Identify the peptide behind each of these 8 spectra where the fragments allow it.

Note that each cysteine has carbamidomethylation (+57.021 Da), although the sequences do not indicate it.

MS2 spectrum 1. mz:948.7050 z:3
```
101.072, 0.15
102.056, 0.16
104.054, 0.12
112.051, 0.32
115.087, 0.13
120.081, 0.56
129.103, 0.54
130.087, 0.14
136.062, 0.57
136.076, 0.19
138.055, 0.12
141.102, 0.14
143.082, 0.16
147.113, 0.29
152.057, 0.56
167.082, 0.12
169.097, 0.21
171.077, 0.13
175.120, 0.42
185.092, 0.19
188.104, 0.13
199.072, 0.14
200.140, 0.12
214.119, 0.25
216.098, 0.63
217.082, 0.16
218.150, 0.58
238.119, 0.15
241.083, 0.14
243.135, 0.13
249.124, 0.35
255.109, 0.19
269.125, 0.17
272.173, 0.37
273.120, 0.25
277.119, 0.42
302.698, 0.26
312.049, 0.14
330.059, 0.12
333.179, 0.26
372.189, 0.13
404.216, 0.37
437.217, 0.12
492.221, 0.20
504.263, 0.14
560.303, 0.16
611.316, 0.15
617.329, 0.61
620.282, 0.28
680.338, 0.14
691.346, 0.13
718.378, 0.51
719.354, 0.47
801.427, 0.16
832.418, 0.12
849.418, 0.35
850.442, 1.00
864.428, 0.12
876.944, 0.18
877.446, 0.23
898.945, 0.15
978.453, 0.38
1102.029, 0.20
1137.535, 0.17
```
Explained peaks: y1 147.113 | y2 218.150 | y3 333.179 | y4 404.216 | y6 560.303 | y7 617.329 | y8 718.378 | y9 849.418 | y10 978.453 | b2 277.119 | y1-H2O 129.103 | y1-NH3 130.087 | y2-H2O 200.140 | a2 249.124 | internal-GGV 214.119 | internal-TGG 216.098 | immonium Q 101.072 | immonium E 102.056 | immonium M 104.054 | immonium F 120.081
First choice: FETTAS[Phospho]NPAS[Phospho]AQGDDDVEMTGGVADAK [very low]; alternatively FETT[Phospho]AS[Phospho]NPASAQGDDDVEMTGGVADAK [very low]; alternatively FET[Phospho]TAS[Phospho]NPASAQGDDDVEMTGGVADAK [very low]; alternatively FETT[Phospho]ASNPAS[Phospho]AQGDDDVEMTGGVADAK [very low]
These differ only in where the modification sits.

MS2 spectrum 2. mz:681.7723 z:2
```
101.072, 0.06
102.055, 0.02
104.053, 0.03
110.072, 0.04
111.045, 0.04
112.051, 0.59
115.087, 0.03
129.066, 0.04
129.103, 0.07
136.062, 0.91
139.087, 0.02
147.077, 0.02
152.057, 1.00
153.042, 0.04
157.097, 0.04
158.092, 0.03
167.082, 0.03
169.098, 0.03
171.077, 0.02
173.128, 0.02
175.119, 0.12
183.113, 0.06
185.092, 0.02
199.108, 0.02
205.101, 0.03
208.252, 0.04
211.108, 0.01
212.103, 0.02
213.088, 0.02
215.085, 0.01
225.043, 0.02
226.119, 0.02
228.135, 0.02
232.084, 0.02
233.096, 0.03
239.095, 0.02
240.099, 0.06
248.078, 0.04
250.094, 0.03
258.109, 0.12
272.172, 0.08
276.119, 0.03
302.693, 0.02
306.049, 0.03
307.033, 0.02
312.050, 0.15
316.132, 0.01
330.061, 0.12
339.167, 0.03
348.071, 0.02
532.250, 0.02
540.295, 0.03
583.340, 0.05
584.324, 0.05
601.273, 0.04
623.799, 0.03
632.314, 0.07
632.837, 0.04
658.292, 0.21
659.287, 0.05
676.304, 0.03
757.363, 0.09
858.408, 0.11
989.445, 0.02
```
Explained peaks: y1 175.119 | y4 532.250 | b3 276.119 | y1-NH3 158.092 | y5-H3PO4 601.273 | y6-H3PO4 658.292 | y7-H3PO4 757.363 | y8-H3PO4 858.408 | y9-H3PO4 989.445 | b3-H2O 258.109 | a2 147.077 | immonium E 102.055 | immonium M 104.053
First choice: SSTMTVGS[Phospho]NNER [high]; alternatively SSTMT[Phospho]VGSNNER [very low]
These differ only in where the modification sits.
Stretches of unproven order: S1-T3, M4-S8, N9-E11

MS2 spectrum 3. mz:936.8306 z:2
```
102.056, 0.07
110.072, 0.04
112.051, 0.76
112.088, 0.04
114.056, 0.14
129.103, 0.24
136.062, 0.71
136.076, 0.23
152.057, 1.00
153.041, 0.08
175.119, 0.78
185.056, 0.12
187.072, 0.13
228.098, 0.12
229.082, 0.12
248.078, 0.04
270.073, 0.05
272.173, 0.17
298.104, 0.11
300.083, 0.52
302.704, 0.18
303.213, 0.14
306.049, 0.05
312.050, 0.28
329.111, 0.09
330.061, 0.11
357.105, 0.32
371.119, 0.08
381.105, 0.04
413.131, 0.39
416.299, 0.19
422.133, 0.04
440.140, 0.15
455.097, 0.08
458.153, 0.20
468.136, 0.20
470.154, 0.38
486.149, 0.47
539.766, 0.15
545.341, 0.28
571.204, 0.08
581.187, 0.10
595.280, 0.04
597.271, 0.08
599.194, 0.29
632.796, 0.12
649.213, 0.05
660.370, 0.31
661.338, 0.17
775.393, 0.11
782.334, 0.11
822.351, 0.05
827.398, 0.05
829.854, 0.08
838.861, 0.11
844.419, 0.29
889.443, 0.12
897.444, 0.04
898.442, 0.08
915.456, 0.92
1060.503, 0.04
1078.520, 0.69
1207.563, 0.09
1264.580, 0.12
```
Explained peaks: y1 175.119 | y2 303.213 | y3 416.299 | y4 545.341 | y5 660.370 | y6 775.393 | b1 114.056 | b2 229.082 | y7-H3PO4 844.419 | y8-H3PO4 915.456 | y9-H3PO4 1078.520 | y9-H3PO4(2+) 539.766 | y10-H3PO4 1207.563 | y11-H3PO4 1264.580 | y11-H3PO4(2+) 632.796 | b3-H3PO4 298.104 | b4-H3PO4 413.131 | b5-H3PO4 470.154 | b6-H3PO4 599.194 | internal-GE 187.072 | immonium E 102.056 | immonium R-NH3 112.088 | immonium Y 136.076
First choice: [Acetyl]-ADS[Phospho]DGEYAS[Phospho]DDELKR [very high]
Stretches of unproven order: S3-S9

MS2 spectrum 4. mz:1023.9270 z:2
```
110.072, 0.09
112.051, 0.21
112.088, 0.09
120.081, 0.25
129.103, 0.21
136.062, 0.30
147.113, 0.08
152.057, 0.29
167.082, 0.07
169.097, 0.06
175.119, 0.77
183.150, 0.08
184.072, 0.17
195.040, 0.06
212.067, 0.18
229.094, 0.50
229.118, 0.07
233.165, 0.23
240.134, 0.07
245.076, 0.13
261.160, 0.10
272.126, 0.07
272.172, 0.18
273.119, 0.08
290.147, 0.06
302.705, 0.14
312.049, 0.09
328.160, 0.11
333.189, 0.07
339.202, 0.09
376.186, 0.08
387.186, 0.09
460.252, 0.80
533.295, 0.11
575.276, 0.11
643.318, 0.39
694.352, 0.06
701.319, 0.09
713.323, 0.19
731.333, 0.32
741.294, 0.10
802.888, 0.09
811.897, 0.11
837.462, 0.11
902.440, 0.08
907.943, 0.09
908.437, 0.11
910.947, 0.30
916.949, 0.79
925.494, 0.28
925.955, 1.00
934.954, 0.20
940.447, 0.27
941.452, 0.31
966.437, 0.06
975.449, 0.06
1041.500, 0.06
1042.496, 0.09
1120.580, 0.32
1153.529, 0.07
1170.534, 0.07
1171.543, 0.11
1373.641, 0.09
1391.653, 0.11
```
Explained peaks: y1 175.119 | y2 290.147 | y4 460.252 | y5 575.276 | b2 229.118 | b7 837.462 | y2-NH3 273.119 | y7-H3PO4 731.333 | b10-H3PO4 1120.580 | internal-PLQ 339.202 | immonium R-NH3 112.088
First choice: [Acetyl]-SVPLQNRVS[Phospho]DSS[Phospho]DGIDR [low]; alternatively [Acetyl]-SVPLQNRVS[Phospho]DS[Phospho]SDGIDR [very low]
These differ only in where the modification sits.

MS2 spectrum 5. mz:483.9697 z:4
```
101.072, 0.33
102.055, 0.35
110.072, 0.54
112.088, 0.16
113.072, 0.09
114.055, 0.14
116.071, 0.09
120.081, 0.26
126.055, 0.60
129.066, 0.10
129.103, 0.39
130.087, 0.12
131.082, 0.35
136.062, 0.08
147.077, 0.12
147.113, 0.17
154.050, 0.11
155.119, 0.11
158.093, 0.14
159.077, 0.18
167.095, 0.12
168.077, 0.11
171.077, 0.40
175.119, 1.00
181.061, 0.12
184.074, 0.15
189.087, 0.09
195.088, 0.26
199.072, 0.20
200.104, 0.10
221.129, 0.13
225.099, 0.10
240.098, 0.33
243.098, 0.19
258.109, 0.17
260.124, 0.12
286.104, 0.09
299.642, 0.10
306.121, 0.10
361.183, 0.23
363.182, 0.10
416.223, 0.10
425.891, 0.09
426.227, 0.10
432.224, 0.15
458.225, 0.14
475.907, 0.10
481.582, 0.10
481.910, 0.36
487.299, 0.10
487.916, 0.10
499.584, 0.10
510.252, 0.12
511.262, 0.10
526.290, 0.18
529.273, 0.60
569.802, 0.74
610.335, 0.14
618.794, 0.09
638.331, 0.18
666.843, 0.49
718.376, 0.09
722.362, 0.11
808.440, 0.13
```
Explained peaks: y1 175.119 | y3 361.183 | y4 432.224 | y5 529.273 | y11(2+) 618.794 | y1-NH3 158.093 | y5-H2O 511.262 | y10-H3PO4(2+) 526.290 | y11-H3PO4(2+) 569.802 | y12-H3PO4(2+) 638.331 | y13-H3PO4(2+) 666.843 | b2-H2O 199.072 | b3-H2O 286.104 | a1 102.055 | a2 189.087 | internal-SA-CO 131.082 | internal-SA 159.077 | internal-GH 195.088 | internal-AQ 200.104 | internal-HS 225.099 | internal-AAD 258.109 | immonium Q 101.072 | immonium H 110.072 | immonium R-NH3 112.088
First choice: ESSAQGHSSRPIS[Phospho]PAADR [high]
Stretches of unproven order: E1-H7, S8-S13, A16-D17

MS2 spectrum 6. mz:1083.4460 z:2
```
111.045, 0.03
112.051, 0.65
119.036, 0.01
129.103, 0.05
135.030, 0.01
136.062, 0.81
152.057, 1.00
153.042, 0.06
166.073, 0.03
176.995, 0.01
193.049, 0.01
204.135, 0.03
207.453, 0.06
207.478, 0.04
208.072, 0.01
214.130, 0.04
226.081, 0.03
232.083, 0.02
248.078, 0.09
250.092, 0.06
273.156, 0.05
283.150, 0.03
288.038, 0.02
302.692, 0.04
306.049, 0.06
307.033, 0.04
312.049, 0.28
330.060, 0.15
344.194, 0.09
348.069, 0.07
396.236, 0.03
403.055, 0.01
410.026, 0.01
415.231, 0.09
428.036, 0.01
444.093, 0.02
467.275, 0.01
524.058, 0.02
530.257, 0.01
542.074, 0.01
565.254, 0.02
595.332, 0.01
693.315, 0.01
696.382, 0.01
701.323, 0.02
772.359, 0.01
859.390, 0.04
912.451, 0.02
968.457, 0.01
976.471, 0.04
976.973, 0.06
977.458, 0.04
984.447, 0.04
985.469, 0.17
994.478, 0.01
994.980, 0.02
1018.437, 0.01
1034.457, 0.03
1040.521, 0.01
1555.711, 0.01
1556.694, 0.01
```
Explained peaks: y2 204.135 | b2 214.130 | b5 565.254 | b6 693.315 | y1-H2O 129.103 | y3-H3PO4 273.156 | y4-H3PO4 344.194 | y5-H3PO4 415.231 | y6-H3PO4 530.257 | y8-H3PO4 701.323 | y9-H3PO4 772.359 | y10-H3PO4 859.390 | b3-H3PO4 283.150 | b4-H3PO4 396.236 | b5-H3PO4 467.275 | b6-H3PO4 595.332 | b7-H3PO4 696.382 | b9-H3PO4 912.451 | b10-H3PO4 1040.521 | b16-H3PO4 1555.711 | parent-H3PO4(2+) 1034.457
First choice: RGS[Phospho]LAQTSEQASAGNDAAS[Phospho]GK [high]
Stretches of unproven order: R1-G2, S3-A5, T7-S19, G20-K21

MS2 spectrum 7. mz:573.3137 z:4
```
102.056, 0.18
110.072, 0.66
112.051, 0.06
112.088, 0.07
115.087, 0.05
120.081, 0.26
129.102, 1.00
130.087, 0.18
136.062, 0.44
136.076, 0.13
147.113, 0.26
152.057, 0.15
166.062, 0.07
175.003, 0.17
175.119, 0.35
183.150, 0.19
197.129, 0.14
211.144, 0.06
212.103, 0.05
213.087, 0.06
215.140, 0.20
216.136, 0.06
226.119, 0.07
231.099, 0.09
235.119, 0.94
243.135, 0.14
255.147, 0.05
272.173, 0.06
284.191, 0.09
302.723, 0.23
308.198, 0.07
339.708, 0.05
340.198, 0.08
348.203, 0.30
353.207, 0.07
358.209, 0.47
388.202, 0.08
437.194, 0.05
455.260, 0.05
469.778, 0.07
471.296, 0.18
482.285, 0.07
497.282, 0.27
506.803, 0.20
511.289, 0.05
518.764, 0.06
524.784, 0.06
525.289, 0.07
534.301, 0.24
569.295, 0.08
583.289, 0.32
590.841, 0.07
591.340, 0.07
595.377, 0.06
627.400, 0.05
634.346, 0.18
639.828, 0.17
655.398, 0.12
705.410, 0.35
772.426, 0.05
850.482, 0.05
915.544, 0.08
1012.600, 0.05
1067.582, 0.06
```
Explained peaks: y1 147.113 | y3 358.209 | y4 471.296 | y6 705.410 | y6(2+) 353.207 | y8 915.544 | y9 1012.600 | y9(2+) 506.803 | y18(2+) 1067.582 | b8(2+) 518.764 | b9(2+) 583.289 | b10(2+) 639.828 | y1-H2O 129.102 | y1-NH3 130.087 | y3-H2O 340.198 | b4-H3PO4 482.285 | b5-H3PO4 595.377 | b8-H3PO4(2+) 469.778 | b9-H3PO4(2+) 534.301 | b10-H3PO4(2+) 590.841 | internal-LPP 308.198 | internal-IPH 348.203 | internal-PPIPHL 655.398 | immonium E 102.056 | immonium H 110.072 | immonium R-NH3 112.088 | b10-H3PO4(2+) iso1 591.340
First choice: RKQS[Phospho]ITELELPPIPHLPNK [moderate]; alternatively RKQSIT[Phospho]ELELPPIPHLPNK [very low]
These differ only in where the modification sits.

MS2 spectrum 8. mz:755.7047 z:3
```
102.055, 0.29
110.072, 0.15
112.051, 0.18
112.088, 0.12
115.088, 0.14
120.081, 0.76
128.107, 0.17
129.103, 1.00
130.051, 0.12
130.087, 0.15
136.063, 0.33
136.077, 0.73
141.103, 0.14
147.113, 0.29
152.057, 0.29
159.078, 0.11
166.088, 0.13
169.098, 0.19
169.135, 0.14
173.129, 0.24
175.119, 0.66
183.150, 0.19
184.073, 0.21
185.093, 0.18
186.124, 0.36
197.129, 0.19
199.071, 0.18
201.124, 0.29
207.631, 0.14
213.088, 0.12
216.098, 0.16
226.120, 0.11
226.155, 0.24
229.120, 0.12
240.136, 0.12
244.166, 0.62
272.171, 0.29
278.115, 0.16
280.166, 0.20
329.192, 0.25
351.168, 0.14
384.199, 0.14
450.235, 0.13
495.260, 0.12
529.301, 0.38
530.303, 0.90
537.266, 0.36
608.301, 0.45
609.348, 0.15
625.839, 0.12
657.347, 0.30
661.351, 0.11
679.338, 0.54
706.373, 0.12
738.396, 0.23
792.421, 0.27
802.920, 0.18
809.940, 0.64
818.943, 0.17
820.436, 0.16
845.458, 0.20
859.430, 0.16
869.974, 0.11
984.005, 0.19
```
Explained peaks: y1 175.119 | y3 329.192 | b2 201.124 | y12-H3PO4(2+) 625.839 | y13-H3PO4(2+) 661.351 | y16-H3PO4(2+) 809.940 | y17-H3PO4(2+) 845.458 | y20-H3PO4(2+) 984.005 | b3-H2O 240.136 | a2 173.129 | internal-TGG 216.098 | internal-GGY 278.115 | immonium E 102.055 | immonium R-NH3 112.088 | immonium Y 136.077
First choice: VTGGYAPSIAPSERS[Phospho]NVGLPGR [low]; alternatively VTGGYAPSIAPS[Phospho]ERSNVGLPGR [low]
These differ only in where the modification sits.

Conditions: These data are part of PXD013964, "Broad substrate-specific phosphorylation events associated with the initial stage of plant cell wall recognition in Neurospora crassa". organism=Neurospora crassa. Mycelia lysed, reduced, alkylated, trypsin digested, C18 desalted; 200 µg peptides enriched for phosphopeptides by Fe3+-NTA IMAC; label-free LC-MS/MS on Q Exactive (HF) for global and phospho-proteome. Digestion of the proteins employed trypsin.